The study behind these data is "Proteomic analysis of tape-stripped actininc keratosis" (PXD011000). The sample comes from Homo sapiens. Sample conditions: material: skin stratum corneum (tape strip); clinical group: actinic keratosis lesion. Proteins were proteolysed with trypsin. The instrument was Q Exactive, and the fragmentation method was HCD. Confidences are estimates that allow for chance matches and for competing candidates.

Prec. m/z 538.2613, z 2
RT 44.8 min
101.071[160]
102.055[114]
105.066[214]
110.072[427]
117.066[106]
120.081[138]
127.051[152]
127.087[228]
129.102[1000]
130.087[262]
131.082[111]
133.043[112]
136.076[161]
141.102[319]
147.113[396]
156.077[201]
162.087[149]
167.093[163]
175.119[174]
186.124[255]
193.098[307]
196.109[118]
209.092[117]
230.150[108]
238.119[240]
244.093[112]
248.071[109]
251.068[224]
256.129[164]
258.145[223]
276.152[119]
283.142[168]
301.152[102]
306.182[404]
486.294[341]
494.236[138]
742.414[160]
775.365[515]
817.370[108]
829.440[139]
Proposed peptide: [Carbamidomethyl]-DKC[Carbamidomethyl]EPLEK
Certainty: moderate, 70%
Marked peaks: 102.06 Imm-E, 129.10 y1-18, 130.09 y1-17, 133.04 Imm-C(cam), 147.11 y1, 258.15 y2-18, 276.15 y2, 283.14 b2-18, 301.15 b2, 486.29 y4, 775.37 y6